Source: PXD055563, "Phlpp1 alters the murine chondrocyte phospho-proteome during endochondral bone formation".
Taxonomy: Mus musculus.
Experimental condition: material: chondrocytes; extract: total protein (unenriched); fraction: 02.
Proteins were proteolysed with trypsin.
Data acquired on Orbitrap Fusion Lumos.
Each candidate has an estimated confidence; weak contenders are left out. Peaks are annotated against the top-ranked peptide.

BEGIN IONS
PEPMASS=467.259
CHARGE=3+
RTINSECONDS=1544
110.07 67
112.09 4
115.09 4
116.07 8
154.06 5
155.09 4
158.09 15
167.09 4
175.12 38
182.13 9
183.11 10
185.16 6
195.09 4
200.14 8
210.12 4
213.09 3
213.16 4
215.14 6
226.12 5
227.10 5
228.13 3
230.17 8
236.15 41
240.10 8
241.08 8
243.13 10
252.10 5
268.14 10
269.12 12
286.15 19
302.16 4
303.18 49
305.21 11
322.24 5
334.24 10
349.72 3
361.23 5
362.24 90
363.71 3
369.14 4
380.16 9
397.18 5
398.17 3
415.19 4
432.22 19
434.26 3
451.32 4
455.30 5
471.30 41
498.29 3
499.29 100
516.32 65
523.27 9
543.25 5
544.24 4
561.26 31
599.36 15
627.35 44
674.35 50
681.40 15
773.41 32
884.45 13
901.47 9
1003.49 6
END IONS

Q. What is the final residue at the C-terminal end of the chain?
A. It is arginine (R).

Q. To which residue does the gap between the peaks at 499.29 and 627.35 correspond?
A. A difference of 128.06 is observed; it matches glutamine (Q), residue mass 128.06.

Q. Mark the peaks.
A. y1 (175.12), y2 (303.18), y3 (432.22), y4 (561.26), y5 (674.35), y6 (773.41), y7 (901.47), b1 (362.24), b2 (499.29), b3 (627.35), b4++ (363.71), y1-NH3 (158.09), y2-NH3 (286.15), y3-NH3 (415.19), y4-H2O (543.25), y4-NH3 (544.24), y7-NH3 (884.45), a1 (334.24), a2 (471.30), a3 (599.36), internal-VI-CO (185.16), internal-QV-CO (200.14), internal-VI (213.16), internal-IE-CO (215.14), internal-QV (228.13), internal-IE (243.13), Imm-H (110.07), Imm-R-NH3 (112.09), whole tag (305.21)

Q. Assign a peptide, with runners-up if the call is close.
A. [TMTpro]-GHQVIEEQR
Probability: 0.99

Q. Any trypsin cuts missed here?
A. It has none.

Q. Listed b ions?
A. b1, b2, b3 and b4.